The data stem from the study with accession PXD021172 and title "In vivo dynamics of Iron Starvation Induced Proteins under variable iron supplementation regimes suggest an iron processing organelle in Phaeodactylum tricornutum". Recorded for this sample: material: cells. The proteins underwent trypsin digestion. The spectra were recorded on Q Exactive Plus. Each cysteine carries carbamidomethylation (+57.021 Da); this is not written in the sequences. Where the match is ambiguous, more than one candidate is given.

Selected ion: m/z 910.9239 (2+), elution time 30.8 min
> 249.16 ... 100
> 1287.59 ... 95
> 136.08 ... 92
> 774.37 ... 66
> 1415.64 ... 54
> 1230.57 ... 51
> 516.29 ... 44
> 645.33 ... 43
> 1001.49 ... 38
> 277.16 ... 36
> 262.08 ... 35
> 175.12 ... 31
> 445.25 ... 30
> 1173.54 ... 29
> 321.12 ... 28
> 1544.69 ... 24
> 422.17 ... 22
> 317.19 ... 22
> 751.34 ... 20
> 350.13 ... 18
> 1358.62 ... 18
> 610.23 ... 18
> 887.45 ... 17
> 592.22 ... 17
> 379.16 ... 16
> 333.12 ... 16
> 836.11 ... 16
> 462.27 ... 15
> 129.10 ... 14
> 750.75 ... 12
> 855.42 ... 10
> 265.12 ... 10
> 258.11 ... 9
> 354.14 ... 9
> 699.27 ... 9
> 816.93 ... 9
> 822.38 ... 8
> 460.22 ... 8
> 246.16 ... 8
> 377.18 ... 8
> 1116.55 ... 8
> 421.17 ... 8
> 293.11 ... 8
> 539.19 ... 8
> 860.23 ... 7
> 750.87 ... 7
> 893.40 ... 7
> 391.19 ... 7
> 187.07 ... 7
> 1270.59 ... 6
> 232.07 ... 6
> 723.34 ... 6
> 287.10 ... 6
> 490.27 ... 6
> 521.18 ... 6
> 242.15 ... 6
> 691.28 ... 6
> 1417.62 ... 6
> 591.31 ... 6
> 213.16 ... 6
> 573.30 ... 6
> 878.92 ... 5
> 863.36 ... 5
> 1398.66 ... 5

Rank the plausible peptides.
LYEGAGGGDNIEEAQAAR
P(correct): 0.99
Other contenders: none

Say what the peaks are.
imm(Y) 136.08
y1 175.12
internal EG 187.07
y2 246.16
a2 249.16
internal EGA 258.11
internal YE-CO 265.12
b2 277.16
internal GDN 287.10
internal YE 293.11
y3 317.19
internal YEG 350.13
internal YEGA 421.17
y4 445.25
y5 516.29
y6 645.33
y7 774.37
y8 887.45
y9 1001.49
y11 1173.54
y12 1230.57
y13 1287.59
y14 1358.62
y15 1415.64
y16 1544.69